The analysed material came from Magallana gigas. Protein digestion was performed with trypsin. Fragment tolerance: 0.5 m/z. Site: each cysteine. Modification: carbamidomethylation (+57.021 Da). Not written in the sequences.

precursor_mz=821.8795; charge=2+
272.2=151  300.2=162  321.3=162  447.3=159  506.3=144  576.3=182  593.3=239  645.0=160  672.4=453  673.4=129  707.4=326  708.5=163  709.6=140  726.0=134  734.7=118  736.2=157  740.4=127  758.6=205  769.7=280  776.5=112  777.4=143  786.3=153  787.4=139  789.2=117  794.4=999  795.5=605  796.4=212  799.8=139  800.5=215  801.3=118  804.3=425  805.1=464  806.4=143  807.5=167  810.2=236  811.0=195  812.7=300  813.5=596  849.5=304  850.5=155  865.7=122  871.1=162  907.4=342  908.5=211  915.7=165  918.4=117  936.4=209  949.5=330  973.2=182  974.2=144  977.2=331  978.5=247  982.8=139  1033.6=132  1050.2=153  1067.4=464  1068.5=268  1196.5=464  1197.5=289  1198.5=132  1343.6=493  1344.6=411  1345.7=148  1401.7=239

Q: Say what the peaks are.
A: 272.2 -> a2 | 300.2 -> b2 | 321.3 -> y3 | 447.3 -> b3 | 506.3 -> y5 | 576.3 -> b4 | 593.3 -> y6 | 672.4 -> y12++ | 707.4 -> y7 | 708.5 -> y7 13C | 736.2 -> b5 | 777.4 -> y8-NH3 | 794.4 -> y8 | 795.5 -> y8 13C | 812.7 -> prec-H2O++ | 849.5 -> b6 | 850.5 -> b6 13C | 907.4 -> y9 | 908.5 -> y9 13C | 918.4 -> b7-H2O | 936.4 -> b7 | 1033.6 -> b8-NH3 | 1067.4 -> y10 | 1068.5 -> y10 13C | 1196.5 -> y11 | 1197.5 -> y11 13C | 1343.6 -> y12 | 1344.6 -> y12 13C

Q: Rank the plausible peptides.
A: WLFECISNSNASSK [0.99]

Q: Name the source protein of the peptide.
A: 3-mercaptopyruvate sulfurtransferase (CGI_10013955, K1QM45), residues 12 to 25 (not unique: other genes encoding it, 1).

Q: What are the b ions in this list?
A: b2, b3, b4, b5, b6 and b7.

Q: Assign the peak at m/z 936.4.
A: You are looking at b7 at m/z 936.4, which corresponds to the first 7 residues (WLFECIS), charge 1+.

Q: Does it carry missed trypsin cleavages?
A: The peptide contains none.